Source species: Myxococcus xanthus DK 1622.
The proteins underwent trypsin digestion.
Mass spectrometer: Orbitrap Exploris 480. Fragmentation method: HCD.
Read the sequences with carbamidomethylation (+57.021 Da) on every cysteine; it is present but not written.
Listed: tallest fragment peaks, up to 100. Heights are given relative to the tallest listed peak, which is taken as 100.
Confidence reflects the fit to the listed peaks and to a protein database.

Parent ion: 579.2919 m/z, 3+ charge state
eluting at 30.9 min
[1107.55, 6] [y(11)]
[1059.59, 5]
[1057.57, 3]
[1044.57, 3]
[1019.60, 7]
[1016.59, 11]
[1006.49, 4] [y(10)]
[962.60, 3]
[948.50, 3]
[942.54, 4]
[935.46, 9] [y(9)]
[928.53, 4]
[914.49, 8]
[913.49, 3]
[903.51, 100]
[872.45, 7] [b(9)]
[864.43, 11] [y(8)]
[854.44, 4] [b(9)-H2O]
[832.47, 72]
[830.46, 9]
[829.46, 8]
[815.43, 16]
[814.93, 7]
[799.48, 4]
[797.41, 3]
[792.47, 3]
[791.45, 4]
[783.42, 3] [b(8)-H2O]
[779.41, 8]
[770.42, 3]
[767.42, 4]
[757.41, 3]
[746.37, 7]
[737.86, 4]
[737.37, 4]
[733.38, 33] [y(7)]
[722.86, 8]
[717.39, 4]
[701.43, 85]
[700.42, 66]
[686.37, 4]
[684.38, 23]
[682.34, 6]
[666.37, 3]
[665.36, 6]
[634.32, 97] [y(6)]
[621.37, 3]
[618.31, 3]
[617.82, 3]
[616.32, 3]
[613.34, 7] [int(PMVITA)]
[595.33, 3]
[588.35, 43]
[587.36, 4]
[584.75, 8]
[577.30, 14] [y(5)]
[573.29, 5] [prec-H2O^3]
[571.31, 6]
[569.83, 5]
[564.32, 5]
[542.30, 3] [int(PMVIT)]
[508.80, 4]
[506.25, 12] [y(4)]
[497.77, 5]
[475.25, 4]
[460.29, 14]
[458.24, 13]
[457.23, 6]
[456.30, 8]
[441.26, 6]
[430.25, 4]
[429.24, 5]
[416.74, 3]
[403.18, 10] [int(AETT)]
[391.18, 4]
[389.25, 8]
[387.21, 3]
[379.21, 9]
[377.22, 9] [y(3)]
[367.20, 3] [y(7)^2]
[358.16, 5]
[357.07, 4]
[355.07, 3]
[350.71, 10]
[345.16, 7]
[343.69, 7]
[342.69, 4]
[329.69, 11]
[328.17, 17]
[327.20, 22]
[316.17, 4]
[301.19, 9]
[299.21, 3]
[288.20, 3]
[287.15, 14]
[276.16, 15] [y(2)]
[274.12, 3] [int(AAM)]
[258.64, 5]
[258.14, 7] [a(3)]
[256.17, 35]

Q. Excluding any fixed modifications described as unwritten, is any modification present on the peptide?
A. The answer is no.

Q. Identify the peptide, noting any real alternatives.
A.
1. STPMVITAAMVGAETTR, probability 0.90
Probably co-isolated: AAIAMIQALTR (2+, m/z 579.84): b(3) 256.17, b(4) 327.20, y(3) 389.25, b(5) 458.24, y(4) 460.29, y(5) 588.35, y(6) 701.43, b(8) 770.42, y(7) 832.47, y(8) 903.51, y(9) 1016.59